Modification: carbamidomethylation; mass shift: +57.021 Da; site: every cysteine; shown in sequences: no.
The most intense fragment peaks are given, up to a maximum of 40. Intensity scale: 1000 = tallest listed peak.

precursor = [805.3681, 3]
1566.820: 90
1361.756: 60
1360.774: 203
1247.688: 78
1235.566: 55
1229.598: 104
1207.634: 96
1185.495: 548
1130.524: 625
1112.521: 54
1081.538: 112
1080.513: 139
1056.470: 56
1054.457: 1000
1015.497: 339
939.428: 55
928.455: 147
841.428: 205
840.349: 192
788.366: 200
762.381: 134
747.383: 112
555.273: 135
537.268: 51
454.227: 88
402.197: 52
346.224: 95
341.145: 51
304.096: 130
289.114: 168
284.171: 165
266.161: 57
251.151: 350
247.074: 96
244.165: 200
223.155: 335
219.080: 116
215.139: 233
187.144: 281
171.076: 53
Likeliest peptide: TLVGHGCDVDMVDSSGNCLLHK
Certainty: strong, 90%
Mods: only the fixed ones
Chemical formula: C98H160N30O35S3
Matched intensity: 65%
Cleavages seen: 9 of 21
Identified fragments:
  284.171 y2
  841.428 y7
  928.455 y8
  1015.497 y9
  1130.524 y10
  1229.598 y11
  215.139 b2
  939.428 b9
  1054.457 b10
  1185.495 b11
  266.161 y2-H2O
  1112.521 y10-H2O
  187.144 a2
  219.080 internal DM-CO
  223.155 internal LH-CO
  247.074 internal DM
  251.151 internal LH

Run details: The sample originates from Nematostella vectensis. The enzyme used for digestion was trypsin. Spectra from Q Exactive. Fragments with a clear isotope pattern were recalculated as singly charged ions.